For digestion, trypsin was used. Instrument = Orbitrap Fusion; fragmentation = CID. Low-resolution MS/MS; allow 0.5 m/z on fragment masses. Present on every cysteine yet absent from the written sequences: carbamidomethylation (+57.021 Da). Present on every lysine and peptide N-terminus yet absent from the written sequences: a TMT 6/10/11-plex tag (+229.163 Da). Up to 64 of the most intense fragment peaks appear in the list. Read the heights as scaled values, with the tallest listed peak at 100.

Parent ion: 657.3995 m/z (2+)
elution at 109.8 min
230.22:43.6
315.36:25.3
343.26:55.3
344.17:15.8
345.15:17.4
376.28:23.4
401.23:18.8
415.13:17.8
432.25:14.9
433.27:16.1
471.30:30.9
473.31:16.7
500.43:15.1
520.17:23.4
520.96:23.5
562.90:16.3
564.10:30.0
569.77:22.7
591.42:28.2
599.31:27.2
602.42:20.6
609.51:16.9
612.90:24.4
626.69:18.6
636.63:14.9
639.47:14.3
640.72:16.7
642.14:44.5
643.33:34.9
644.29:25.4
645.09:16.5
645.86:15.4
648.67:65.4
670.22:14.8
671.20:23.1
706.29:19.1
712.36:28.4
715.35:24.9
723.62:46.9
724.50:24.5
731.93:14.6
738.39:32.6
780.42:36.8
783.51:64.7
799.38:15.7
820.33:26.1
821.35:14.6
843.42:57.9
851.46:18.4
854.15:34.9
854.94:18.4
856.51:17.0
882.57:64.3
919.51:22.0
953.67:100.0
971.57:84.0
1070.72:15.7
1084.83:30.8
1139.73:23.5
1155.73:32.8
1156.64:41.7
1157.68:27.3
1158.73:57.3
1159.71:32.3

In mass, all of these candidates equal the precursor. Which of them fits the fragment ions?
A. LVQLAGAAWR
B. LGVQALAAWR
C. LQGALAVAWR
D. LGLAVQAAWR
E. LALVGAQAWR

Choice C, LQGALAVAWR.

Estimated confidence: almost certain
Fragment matches: 315.36 (a1), 343.26 (b1), 432.25 (y3), 471.30 (b2), 500.43 (a3), 599.31 (b4), 602.42 (y5), 648.67 (precursor-H2O^2), 712.36 (b5), 715.35 (y6), 783.51 (b6), 843.42 (y8), 882.57 (b7), 953.67 (b8), 971.57 (y9), 1139.73 (b9)